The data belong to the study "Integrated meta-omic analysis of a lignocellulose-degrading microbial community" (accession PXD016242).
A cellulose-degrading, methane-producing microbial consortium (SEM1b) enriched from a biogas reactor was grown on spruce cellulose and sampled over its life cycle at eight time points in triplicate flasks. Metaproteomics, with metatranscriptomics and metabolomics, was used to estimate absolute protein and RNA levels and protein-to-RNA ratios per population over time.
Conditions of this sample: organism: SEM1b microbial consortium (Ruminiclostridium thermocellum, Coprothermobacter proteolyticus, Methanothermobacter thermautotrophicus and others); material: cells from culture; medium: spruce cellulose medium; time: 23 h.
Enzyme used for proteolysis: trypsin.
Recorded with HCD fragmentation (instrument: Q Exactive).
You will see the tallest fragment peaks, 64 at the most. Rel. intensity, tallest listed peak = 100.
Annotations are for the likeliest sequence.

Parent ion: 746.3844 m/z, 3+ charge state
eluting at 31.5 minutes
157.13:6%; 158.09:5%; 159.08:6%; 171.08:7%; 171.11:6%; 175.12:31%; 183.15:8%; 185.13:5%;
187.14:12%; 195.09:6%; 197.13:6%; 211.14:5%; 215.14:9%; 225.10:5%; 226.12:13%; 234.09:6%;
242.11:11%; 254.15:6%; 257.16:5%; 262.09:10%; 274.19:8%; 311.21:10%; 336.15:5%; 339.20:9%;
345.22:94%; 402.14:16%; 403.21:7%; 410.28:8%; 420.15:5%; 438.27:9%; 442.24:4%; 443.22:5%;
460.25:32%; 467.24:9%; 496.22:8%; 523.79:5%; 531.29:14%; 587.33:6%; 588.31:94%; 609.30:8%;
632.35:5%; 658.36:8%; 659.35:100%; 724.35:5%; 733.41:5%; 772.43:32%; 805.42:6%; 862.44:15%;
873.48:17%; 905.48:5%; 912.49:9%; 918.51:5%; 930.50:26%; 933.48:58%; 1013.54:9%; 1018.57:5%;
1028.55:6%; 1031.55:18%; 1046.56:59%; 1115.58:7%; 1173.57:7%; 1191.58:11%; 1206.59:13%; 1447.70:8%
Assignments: {"y7+": 659.35, "y6+": 588.31, "y3+": 345.22, "b11+": 1046.56, "b10+": 933.48, "y8+": 772.43, "y4+": 460.25, "y1+": 175.12, "y10+": 930.50, "y11+": 1031.55, "y9+": 873.48, "b9+": 862.44, "y5+": 531.29, "b3+": 226.12, "b12+": 1206.59, "int(TL-CO)": 187.14, "y12+": 1191.58, "a4+": 311.21, "int(C[Carbamidomethyl]T)": 262.09, "b4+": 339.20, "b5+": 438.27, "int(TL)": 215.14, "y11-H2O+": 1013.54, "b10++": 467.24, "y10-H2O+": 912.49, "int(PL-CO)": 183.15, "a5+": 410.28, "b15-H2O+": 1447.70, "y2+": 274.19, "y12-H2O+": 1173.57, "b11-H2O+": 1028.55, "int(C[Carbamidomethyl]T-CO)": 234.09, "int(TL-H2O)": 197.13, "int(AI-CO)": 157.13, "int(GH)": 195.09, "int(TG)": 159.08, "int(AV)": 171.11, "b15-H2O++": 724.35, "int(AI)": 185.13, "b11++": 523.79, "b7+": 632.35, "a11+": 1018.57, "a10+": 905.48, "int(PL)": 211.14, "y2-NH3+": 257.16, "y1-NH3+": 158.09, "y4-NH3+": 443.22, "int(C[Carbamidomethyl]TGT)": 420.15, "y4-H2O+": 442.24}
Peptide: AGPLVGHTEAIC[Carbamidomethyl]TGTLAGAN[Deamidated]AVR
Assignment confidence: 99%
Matched intensity: 89%
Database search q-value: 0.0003
Protein's organism: Tepidanaerobacter acetatoxydans
Neutral mass: 2236.131 Da
Order not shown by the fragments: A1-P3, G6-H7, T8-E9